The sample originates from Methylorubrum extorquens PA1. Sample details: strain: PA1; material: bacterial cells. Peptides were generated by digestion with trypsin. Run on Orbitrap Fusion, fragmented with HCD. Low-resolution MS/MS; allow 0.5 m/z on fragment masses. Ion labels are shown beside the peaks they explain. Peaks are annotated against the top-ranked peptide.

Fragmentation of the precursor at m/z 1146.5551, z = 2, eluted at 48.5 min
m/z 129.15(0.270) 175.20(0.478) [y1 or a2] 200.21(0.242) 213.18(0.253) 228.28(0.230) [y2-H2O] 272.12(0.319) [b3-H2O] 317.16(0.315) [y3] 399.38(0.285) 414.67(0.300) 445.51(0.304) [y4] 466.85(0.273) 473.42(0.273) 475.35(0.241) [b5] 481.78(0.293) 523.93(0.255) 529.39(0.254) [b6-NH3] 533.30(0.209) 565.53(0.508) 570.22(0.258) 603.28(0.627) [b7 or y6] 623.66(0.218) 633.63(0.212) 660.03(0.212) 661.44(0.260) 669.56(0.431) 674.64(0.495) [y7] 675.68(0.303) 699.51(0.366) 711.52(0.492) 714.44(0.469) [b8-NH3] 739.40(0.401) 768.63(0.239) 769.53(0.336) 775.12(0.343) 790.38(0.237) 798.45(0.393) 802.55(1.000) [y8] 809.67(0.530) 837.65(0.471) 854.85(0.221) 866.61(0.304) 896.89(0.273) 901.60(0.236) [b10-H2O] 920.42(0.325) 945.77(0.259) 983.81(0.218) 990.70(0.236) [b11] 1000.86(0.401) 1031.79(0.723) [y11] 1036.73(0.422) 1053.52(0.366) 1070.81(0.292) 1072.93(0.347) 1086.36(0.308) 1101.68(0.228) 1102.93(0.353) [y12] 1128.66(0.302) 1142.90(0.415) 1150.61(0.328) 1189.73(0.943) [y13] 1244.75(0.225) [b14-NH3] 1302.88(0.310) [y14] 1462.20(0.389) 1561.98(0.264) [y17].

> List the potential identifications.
{"AMSNAAGQTSALSASAAQASAQAAR": "firm"}

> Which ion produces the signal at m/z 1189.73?
The ion y13 gives the peak at m/z 1189.73; it corresponds to the last 13 residues (SASAAQASAQAAR), charge 1+.